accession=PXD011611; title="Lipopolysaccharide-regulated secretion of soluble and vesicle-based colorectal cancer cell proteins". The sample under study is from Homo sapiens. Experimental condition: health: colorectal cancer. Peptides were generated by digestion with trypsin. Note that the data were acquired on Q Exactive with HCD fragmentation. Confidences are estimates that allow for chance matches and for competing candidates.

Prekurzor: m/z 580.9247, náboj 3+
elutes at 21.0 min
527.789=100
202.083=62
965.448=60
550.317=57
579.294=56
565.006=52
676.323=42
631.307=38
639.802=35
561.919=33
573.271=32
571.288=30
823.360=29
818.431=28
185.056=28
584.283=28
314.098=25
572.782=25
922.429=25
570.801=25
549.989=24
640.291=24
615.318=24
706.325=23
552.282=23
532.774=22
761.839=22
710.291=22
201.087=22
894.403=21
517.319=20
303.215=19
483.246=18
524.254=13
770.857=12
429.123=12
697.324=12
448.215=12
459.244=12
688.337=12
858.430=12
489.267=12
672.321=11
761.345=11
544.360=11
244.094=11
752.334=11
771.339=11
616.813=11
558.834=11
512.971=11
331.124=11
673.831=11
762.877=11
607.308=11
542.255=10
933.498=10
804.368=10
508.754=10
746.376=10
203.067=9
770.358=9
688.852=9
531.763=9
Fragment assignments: 185.06 = b2-NH3; 202.08 = b2; 303.22 = y2; 314.10 = b3-NH3; 331.12 = b3; 429.12 = b4-NH3; 544.36 = y4; 552.28 = y9-CH4SO++; 584.28 = y9++; 639.80 = y10-NH3++; 697.32 = y11-NH3++; 761.35 = y12-H2O++; 761.84 = y12-NH3++; 770.36 = y12++; 770.86 = y12++ iso1; 933.50 = y7
Possible identities:
  SNEDQSM[Oxidation]GNW[Dioxidation]QIKR: 40%
Neutral mass: 1739.752 Da